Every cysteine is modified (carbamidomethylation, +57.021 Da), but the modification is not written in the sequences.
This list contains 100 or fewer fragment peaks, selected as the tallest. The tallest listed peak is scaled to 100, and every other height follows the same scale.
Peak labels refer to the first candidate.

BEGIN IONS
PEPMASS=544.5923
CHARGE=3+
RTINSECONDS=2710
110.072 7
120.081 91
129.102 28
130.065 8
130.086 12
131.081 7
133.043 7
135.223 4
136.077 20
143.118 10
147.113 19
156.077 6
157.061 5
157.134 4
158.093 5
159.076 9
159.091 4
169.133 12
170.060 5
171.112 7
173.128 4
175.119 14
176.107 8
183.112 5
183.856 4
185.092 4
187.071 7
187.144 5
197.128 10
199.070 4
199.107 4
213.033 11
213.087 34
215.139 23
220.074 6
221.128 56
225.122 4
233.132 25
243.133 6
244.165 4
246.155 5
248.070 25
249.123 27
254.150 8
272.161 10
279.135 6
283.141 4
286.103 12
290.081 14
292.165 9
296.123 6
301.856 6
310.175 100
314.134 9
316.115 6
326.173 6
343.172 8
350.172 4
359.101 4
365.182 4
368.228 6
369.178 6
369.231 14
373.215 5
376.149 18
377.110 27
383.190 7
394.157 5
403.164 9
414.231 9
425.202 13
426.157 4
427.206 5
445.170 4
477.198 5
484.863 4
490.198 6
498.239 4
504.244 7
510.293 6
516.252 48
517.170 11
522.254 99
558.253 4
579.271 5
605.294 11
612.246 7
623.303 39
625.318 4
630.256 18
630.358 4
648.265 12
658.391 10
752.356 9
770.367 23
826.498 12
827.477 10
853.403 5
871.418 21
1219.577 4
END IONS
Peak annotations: y1 = 147.11, y2 = 310.18, y3 = 425.20, y4 = 522.25, y5 = 623.30, y6 = 770.37, y7 = 871.42, b2 = 248.07, b3 = 377.11, b4 = 490.20, b6 = 648.27, y1-18 = 129.10, y1-17 = 130.09, y2-18 = 292.17, y4-18 = 504.24, y5-18 = 605.29, y6-18 = 752.36, y7-18 = 853.40, y7-18(2+) = 427.21, b3-18 = 359.10, b6-18 = 630.26, a2 = 220.07, int TG-28 = 131.08, int GI-28 = 143.12, int TG = 159.08, int GI = 171.11, int PD-28 = 185.09, int LT-28 = 187.14, int LT-18 = 197.13, int TP = 199.11, int PD = 213.09, int LT = 215.14, int TF-28 = 221.13, int EL-18 = 225.12, int EL = 243.13, int TF = 249.12, int LTG-18 = 254.15, int LTG = 272.16, int CE = 290.08, int TPD-18 = 296.12, int TPD = 314.13, int TFT = 350.17, int PDY = 376.15, int CEL = 403.16, int TPDY = 477.20, F immonium = 120.08, C(cam) immonium = 133.04, Y immonium = 136.08
Leading candidate: SCELTGITFTPDYK (confidence 0.99)
Chemical formula: C72H110N16O25S
Monoisotopic mass: 1630.7549 Da
Share of listed intensity explained: 70%
Bond coverage: 11 of 13
Order taken from the database: S1-C2, T5-G6

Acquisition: Protease: trypsin. These are HCD spectra acquired on Q Exactive.